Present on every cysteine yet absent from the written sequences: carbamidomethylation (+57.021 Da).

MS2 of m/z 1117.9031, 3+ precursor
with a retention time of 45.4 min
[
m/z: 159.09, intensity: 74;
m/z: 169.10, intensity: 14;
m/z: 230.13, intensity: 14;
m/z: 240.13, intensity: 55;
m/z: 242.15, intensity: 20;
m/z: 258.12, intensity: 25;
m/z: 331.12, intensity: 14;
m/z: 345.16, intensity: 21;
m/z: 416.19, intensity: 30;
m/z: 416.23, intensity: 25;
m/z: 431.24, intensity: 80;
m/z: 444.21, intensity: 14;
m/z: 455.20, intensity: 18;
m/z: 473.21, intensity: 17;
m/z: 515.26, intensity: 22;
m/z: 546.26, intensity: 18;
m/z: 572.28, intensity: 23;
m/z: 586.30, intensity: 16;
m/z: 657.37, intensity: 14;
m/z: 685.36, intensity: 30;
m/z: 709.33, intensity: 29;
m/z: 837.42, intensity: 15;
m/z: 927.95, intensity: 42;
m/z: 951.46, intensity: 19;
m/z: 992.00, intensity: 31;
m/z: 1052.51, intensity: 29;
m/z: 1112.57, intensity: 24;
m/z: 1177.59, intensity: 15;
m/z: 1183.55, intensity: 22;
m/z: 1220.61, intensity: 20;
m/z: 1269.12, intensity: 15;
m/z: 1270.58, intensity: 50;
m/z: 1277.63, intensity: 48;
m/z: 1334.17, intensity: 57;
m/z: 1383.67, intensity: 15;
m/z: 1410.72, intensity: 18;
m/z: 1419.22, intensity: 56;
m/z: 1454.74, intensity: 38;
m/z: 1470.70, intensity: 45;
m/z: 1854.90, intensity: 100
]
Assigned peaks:
- 159.09: Imm-W
- 169.10: b2-H2O
- 230.13: int. AW-CO
- 240.13: b3-H2O
- 242.15: int. LQ
- 258.12: int. AW
- 331.12: int. NSE
- 345.16: int. SAW
- 416.19: int. SAWA
- 431.24: y4
- 515.26: b5
- 546.26: y5
- 572.28: b6
- 657.37: a7
- 685.36: b7
- 709.33: y6
- 837.42: y7
- 927.95: y17²⁺
- 951.46: y8
- 992.00: y18²⁺
- 1052.51: y9
- 1112.57: y20²⁺
- 1183.55: y10
- 1220.61: y22²⁺
- 1269.12: y23-NH3²⁺
- 1270.58: y11
- 1277.63: y23²⁺
- 1334.17: y24²⁺
- 1383.67: y12
- 1410.72: y26-NH3²⁺
- 1419.22: y26²⁺
- 1454.74: y27²⁺
- 1470.70: y13
- 1854.90: y17
First choice: VSAWAGIINSELQKPTSVSLSMTNKYDAANR
Posterior probability: 99%
Molecular formula: C145H235N41O48S; Calculated mass: 3350.6929 Da; Intensity explained: 91%; Cleavages seen: 19 of 30; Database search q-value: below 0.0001; Stretches of unproven order: V1-W4, S10-E11, L12-Q13, P15-V18, A28-R31

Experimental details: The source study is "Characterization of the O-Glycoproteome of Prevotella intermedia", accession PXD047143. The sample was sourced from Prevotella intermedia ATCC 25611 = DSM 20706. Sample conditions: strain: ATCC 25611. Proteolysis: trypsin. Spectra were acquired on Orbitrap Fusion Lumos.